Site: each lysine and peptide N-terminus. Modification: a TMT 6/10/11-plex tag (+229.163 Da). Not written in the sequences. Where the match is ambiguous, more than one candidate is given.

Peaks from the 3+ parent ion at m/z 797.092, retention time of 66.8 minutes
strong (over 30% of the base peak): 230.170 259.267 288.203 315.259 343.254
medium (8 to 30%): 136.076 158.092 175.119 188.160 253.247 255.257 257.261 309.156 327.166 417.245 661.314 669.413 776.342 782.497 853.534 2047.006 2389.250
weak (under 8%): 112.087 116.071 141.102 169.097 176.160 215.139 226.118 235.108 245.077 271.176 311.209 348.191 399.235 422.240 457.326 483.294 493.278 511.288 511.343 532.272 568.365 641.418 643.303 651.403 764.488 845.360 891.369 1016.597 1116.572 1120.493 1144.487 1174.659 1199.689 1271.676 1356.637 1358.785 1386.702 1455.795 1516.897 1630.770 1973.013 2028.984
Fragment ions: y1 175.119, y2 288.203, y3 417.245, y4 532.272, y5 661.314, y6 776.342, y7 891.369, y18 2047.006, b1 343.254, b3 511.343, b4 568.365, b5 669.413, b6 782.497, b7 853.534, b8 1016.597, b16 1973.013, y1-17 158.092, y2-17 271.176, y3-18 399.235, y5-18 643.303, y9-17 1144.487, y11-17 1356.637, y18-18 2028.984, b5-18 651.403, b6-18 764.488, a1 315.259, a5 641.418, precursor 2389.250, internal-PA-28 141.102, internal-PA 169.097, internal-TI 215.139, internal-PAG 226.118, internal-AY 235.108, internal-DE 245.077, internal-PAGT 327.166, internal-IAY 348.191, internal-PAGTIA 511.288, imm. R-17 112.087, imm. Y 136.076, tag ion 230.170
Peptide call: LPAGTIAYLVNRDDEDELR
How sure: very strong
Molecular formula: C101[13C]4H170N27[15N]O35; Theoretical neutral mass: 2388.2488 Da; Explained intensity: 75%; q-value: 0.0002; Precursor neutral mass: 2388.254 Da; Order not fixed by the main ion series: P2-A3, L9-R12

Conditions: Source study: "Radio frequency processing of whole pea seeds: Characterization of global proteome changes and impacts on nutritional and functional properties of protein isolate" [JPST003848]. Biological source: Lathyrus oleraceus subsp. oleraceus. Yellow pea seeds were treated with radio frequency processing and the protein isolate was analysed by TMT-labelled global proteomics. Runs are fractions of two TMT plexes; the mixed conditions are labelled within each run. Conditions of this sample: material: seed protein isolate. The digestion used trypsin. Acquired on Q Exactive.